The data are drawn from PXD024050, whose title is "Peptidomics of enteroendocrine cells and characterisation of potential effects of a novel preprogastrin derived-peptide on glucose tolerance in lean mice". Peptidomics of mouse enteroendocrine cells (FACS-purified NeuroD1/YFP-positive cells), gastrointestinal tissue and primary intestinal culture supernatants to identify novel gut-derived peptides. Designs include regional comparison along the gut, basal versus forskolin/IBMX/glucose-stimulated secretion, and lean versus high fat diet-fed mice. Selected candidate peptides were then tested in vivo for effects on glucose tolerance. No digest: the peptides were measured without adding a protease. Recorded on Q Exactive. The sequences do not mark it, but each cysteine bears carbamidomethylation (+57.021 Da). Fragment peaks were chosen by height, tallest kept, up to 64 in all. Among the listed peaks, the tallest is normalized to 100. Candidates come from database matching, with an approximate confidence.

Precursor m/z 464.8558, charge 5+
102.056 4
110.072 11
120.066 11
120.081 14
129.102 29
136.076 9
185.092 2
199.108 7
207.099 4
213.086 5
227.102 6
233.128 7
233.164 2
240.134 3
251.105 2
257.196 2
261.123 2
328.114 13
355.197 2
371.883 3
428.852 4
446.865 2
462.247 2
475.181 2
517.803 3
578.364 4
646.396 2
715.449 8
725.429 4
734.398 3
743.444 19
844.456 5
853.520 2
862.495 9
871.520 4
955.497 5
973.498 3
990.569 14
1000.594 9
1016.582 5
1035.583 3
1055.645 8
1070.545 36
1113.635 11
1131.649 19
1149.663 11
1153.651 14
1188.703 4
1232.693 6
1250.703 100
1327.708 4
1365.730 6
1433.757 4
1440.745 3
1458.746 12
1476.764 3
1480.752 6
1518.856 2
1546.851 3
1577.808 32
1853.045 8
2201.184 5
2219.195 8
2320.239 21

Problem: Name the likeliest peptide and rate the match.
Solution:
  PEKKLFPDDPYKKARQKMT, probability 99%

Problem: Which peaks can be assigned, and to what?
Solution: 102.056 [y1-18]; 120.066 [y1]; 120.081 [F immonium]; 136.076 [Y immonium]; 185.092 [internal-PD-28]; 199.108 [a2]; 213.086 [internal-PD]; 227.102 [b2]; 233.128 [internal-PY-28]; 251.105 [y2]; 257.196 [internal-KK]; 261.123 [internal-PY]; 328.114 [internal-PDD]; 355.197 [b3]; 475.181 [internal-FPDD]; 578.364 [b5-18]; 715.449 [a6]; 725.429 [b6-18]; 734.398 [y6]; 743.444 [b6]; 862.495 [y7]; 1035.583 [b17(2+)]; 1070.545 [b9]; 1153.651 [y9]; 1232.693 [y10-18]; 1250.703 [y10]; 1365.730 [y11]; 1440.745 [b12-18]; 1480.752 [y12]; 1577.808 [y13]; 2201.184 [b18]; 2320.239 [p]

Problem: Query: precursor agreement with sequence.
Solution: The error is +0.7 ppm relative to the theoretical m/z of 464.8555.

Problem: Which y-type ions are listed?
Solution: y1, y2, y6, y7, y9, y10, y11, y12 and y13.